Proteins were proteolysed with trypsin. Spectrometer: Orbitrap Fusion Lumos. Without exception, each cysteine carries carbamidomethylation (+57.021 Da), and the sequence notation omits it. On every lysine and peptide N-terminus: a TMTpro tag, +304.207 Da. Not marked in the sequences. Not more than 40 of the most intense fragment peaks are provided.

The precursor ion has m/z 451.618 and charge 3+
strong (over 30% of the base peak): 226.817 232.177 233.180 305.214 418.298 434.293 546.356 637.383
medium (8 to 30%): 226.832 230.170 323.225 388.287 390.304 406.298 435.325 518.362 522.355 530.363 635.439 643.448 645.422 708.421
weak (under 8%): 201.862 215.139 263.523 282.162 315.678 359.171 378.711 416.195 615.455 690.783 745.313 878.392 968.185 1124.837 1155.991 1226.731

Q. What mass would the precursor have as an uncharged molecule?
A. 1351.832 Da; that is (m/z − 1.00728) times 3.

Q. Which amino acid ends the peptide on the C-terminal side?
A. It is lysine (K).

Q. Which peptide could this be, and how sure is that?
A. LQVADAK [very strong, 98%]

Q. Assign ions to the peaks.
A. tag ion = 305.214, a1 = 390.304, b1 = 418.298, y1-NH3 = 434.293, a2 = 518.362, y2 = 522.355, b2 = 546.356, y3 = 637.383, b3 = 645.422, y4 = 708.421

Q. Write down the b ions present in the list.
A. b1, b2 and b3.

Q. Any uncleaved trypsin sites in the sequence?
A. Zero missed sites.

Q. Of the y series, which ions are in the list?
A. y2, y3 and y4.

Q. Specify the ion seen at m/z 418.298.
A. That peak, m/z 418.298, is b1: the first residue (L), charge 1+.